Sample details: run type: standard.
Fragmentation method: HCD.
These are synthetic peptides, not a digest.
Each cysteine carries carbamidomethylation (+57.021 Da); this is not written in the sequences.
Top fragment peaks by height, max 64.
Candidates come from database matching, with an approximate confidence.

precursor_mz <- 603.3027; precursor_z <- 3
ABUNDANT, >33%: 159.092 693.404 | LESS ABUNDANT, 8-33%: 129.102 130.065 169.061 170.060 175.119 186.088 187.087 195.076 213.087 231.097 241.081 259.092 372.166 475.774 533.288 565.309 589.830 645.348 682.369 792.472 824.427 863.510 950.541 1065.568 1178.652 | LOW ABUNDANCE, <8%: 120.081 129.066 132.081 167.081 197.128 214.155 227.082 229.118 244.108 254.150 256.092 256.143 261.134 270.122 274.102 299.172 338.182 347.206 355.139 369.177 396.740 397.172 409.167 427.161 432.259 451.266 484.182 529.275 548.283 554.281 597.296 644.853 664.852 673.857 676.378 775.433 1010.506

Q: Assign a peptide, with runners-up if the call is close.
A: EEWGQLDSAVKNLYR
Estimated probability: 99%

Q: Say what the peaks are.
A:
  159.092 immonium W
  175.119 y1
  186.088 int(GQ)
  229.118 int(LD)
  231.097 a2
  241.081 b2-H2O
  244.108 int(WG)
  256.092 int(DSA-H2O)
  259.092 b2
  274.102 int(DSA)
  299.172 int(GQL)
  338.182 y2
  347.206 y5^2
  372.166 int(WGQ)
  396.740 y6^2
  427.161 b3-H2O
  432.259 y7^2
  451.266 y3
  475.774 y8^2
  484.182 b4-H2O
  533.288 y9^2
  548.283 y4-NH3
  565.309 y4
  589.830 y10^2
  597.296 precursor-H2O^3
  644.853 y11-H2O^2
  645.348 y11-NH3^2
  673.857 y12-NH3^2
  676.378 y5-NH3
  682.369 y12^2
  693.404 y5
  792.472 y6
  863.510 y7
  950.541 y8
  1065.568 y9
  1178.652 y10

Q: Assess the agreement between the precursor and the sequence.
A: The error is -2.1 ppm relative to the theoretical m/z of 603.3040.

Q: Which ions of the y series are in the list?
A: y1, y2, y3, y4, y5, y6, y7, y8, y9, y10 and y12.

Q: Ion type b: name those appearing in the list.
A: b2.